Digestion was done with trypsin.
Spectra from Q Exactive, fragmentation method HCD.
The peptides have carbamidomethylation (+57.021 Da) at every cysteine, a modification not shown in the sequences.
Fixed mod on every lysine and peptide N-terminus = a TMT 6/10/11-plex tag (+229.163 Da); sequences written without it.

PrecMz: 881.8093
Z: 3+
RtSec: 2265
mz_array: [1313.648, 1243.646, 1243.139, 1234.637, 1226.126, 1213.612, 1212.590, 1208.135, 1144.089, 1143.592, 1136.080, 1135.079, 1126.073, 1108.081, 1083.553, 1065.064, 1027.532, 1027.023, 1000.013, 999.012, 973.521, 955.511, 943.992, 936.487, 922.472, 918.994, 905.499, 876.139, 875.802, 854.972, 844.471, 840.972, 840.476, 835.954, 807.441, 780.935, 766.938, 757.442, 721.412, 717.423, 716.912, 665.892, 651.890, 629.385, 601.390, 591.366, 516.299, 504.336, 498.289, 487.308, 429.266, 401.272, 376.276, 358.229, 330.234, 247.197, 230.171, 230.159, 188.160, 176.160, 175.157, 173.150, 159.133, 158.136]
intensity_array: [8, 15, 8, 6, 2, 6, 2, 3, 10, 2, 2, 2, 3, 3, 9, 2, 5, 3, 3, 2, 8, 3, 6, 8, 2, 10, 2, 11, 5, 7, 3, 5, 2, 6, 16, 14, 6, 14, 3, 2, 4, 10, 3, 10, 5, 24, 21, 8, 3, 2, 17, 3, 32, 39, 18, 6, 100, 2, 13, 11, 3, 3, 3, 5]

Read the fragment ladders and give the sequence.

At charge 3+, a precursor m/z of 881.8093 gives a neutral mass of 2642.406 Da.

y ions read from the C-terminal end; the starting point is water plus a proton (19.018):
y1 376.276: +357.258 = K(+229.16)
y2 504.336: +128.060 = Q
y3 591.366: +87.030 = S
y5 807.441: +216.075 = a gap that may be D + T, or E + S (this step gives no order)
y6 936.487: +129.046 = E
y7 1083.553: +147.066 = F
y8 1212.590: +129.037 = E
y9 1313.648: +101.058 = T
MH+ minus the last y ion: 1329.77 = a gap (residues unknown)

b series, read from the N-terminus, beginning at a proton (1.007):
b1 358.229: +357.222 = Q with the terminal +229.16
b2 429.266: +71.037 = A
b3 516.299: +87.033 = S
b4 629.385: +113.086 = L/I
b5 757.442: +128.057 = Q
b6 844.471: +87.029 = S
b7 973.521: +129.050 = E

Joining the ladders at b 973.521 and y 1313.648: 357.25 = K(+229.16)

Sequence with mass gaps: QASLQSEKTEFE<gap 216.075>SQK. Any L could be I.

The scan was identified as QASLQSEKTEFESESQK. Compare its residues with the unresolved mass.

216.075: SE, 216.075 by calculation
The peptide's calculated mass is 2642.401 Da.

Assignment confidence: 99%
Peak labels: [(230.171, "cleaved tag"), (330.234, "a_1"), (358.229, "b_1"), (376.276, "y_1"), (401.272, "a_2"), (429.266, "b_2"), (487.308, "y_2-NH3"), (498.289, "b_3-H2O"), (504.336, "y_2"), (516.299, "b_3"), (591.366, "y_3"), (601.390, "a_4"), (629.385, "b_4"), (665.892, "b_8²⁺"), (757.442, "b_5"), (780.935, "b_10²⁺"), (807.441, "y_5"), (835.954, "y_10²⁺"), (844.471, "b_6"), (875.802, "prec-H2O³⁺"), (876.139, "prec-NH3³⁺"), (918.994, "b_12²⁺"), (936.487, "y_6"), (943.992, "y_12²⁺"), (955.511, "b_7-H2O"), (973.521, "b_7"), (999.012, "y_13-H2O²⁺"), (1027.023, "b_14²⁺"), (1027.532, "b_14²⁺ iso1"), (1083.553, "y_7"), (1108.081, "y_15²⁺"), (1126.073, "b_16-NH3²⁺"), (1135.079, "y_16-NH3²⁺"), (1143.592, "y_16²⁺"), (1212.590, "y_8"), (1313.648, "y_9")]